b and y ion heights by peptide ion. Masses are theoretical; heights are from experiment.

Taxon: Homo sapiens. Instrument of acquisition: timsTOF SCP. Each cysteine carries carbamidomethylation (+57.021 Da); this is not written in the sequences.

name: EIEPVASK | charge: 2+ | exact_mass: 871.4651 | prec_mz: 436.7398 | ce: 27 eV
ProductMz,rel. int.,Annotation
630.346,71,y6
568.298,58,b5
501.303,100,y5
404.250,54,y4
305.182,89,y3

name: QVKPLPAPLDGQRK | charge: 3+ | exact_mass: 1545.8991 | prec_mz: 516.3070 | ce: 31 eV
ProductMz,rel. int.,Annotation
813.458,39,y7
734.456,49,b7
716.405,28,y6
603.321,49,y5
596.346,45,y11++
566.366,41,b5
488.294,34,y4
453.282,46,b4
407.233,100,y7++

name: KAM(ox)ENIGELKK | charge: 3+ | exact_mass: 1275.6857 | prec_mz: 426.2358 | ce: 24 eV
ProductMz,rel. int.,Annotation
889.408,22,b8
760.366,24,b7
703.344,32,b6
687.440,23,y6
590.260,49,b5
574.803,49,y10++
574.356,59,y5
517.334,100,y4
476.217,66,b4
445.208,40,b8++
388.292,52,y3
347.175,50,b3
275.208,46,y2

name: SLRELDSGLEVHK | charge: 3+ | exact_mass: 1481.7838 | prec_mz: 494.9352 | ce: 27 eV
ProductMz,rel. int.,Annotation
1100.558,24,b10
971.516,17,b9
884.447,43,y8
858.432,6,b8
801.410,42,b7
769.420,60,y7
714.378,67,b6
698.383,43,y12++
682.388,69,y6
641.841,39,y11++
625.367,46,y5
512.283,25,y4
486.267,65,b4
486.261,54,b9++
385.214,100,y7++
383.240,32,y3
357.693,88,b6++
357.224,6,b3
341.698,61,y6++
284.172,56,y2

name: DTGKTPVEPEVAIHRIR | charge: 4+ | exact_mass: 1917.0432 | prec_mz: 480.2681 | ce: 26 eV
ProductMz,rel. int.,Annotation
828.410,17,b8
765.484,15,y6
758.933,24,y13++
708.410,29,y12++
699.367,8,b7
694.447,20,y5
659.883,29,y11++
610.349,37,y10++
600.299,17,b6
581.363,11,y4
545.828,100,y9++
503.246,30,b5
497.301,51,y8++
444.304,18,y3
432.780,24,y7++
414.709,28,b8++
402.198,32,b4
383.246,31,y6++
350.187,33,b7++
347.727,22,y5++
291.185,23,y4++
288.203,9,y2

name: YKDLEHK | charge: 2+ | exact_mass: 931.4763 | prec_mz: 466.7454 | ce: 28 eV
ProductMz,rel. int.,Annotation
769.420,14,y6
641.325,100,y5
526.298,71,y4
413.214,34,y3
407.193,38,b3
292.166,20,b2

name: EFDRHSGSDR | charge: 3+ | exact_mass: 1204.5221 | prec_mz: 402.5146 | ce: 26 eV
ProductMz,rel. int.,Annotation
658.290,46,y6
548.246,39,b4
538.747,36,y9++
521.231,56,y5
465.213,100,y8++
434.199,47,y4
407.699,76,y7++
377.178,28,y3
343.156,56,b5++
290.146,53,y2

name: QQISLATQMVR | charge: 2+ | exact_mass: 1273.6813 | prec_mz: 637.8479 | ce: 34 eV
ProductMz,rel. int.,Annotation
1018.571,7,y9
905.487,32,y8
818.455,29,y7
705.371,100,y6
641.362,22,b6
634.334,34,y5
533.286,32,y4
457.241,32,b4
405.228,25,y3
370.208,25,b3
274.187,17,y2
257.124,62,b2

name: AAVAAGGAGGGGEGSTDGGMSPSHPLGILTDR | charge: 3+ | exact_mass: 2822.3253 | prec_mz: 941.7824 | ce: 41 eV
ProductMz,rel. int.,Annotation
1291.599,59,y29++
1220.562,35,y27++
1171.534,45,b16
1163.540,100,y25++
1160.535,89,b28++
1042.489,65,y21++
740.369,100,b11
712.372,63,y13++
498.267,71,b7
242.150,56,b3

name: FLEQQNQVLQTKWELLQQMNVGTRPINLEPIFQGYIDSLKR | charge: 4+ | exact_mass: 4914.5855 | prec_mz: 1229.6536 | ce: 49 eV
ProductMz,rel. int.,Annotation
1379.205,30,b23++
1331.213,49,y23++
1329.680,50,b11
1265.693,40,y22++
1250.636,38,b20++
1228.632,23,b10
1226.653,81,y10
1193.615,37,b19++
1159.137,58,y20++
1130.626,16,y19++
1128.095,48,b18++
1100.573,39,b9
1079.584,25,y9
1064.065,58,b17++
1002.052,67,y17++
1000.036,41,b16++
987.489,52,b8
953.525,35,y16++
951.526,63,y8
943.494,63,b15++
894.504,43,y7
888.421,45,b7
886.952,55,b14++
783.420,73,y13++
760.362,17,b6
731.441,51,y6
718.898,77,y12++
670.372,48,y11++
646.320,50,b5
618.357,35,y5
613.830,71,y10++
540.296,90,y9++
518.261,38,b4
503.330,43,y4
447.756,100,y7++
390.202,61,b3
261.160,89,b2